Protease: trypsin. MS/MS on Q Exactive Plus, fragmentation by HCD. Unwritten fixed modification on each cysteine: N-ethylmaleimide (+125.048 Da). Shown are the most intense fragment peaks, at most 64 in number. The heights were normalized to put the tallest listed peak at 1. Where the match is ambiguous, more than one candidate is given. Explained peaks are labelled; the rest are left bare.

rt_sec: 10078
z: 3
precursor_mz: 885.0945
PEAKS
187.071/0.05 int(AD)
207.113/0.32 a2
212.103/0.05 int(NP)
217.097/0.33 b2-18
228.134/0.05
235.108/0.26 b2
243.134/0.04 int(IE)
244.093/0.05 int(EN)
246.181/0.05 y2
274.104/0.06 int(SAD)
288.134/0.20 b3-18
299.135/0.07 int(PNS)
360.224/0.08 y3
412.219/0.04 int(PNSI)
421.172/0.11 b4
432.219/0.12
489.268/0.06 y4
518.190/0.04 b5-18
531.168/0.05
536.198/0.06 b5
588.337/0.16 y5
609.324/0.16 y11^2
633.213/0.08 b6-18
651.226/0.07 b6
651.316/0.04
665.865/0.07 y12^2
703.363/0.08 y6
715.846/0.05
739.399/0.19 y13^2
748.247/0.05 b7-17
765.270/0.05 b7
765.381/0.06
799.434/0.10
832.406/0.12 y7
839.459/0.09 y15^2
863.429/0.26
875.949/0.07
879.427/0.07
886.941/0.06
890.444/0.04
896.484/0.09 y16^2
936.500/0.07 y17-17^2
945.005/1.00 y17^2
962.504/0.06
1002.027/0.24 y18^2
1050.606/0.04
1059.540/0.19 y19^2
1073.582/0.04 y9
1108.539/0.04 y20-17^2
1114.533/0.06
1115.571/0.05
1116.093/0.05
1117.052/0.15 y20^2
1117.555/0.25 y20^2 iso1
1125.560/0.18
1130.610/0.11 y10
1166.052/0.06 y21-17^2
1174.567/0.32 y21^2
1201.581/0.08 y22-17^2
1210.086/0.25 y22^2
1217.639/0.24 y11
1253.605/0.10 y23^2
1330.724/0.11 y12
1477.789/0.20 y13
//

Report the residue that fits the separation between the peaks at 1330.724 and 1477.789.
The gap is 147.065, which matches phenylalanine (F), residue mass 147.068.

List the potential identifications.
FSADDDNPNSIFISGKIEDVENVK
Estimated probability: 0.99

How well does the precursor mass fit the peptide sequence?
The deviation from the calculated m/z of 885.0924 is +2.3 ppm.

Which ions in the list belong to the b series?
b2, b4, b5, b6 and b7.

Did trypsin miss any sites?
The number of missed sites is 1: after K16.

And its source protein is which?
Dodeca-satellite-binding protein 1, isoform A (Dp1, Q7KN75), residues 1182 to 1205.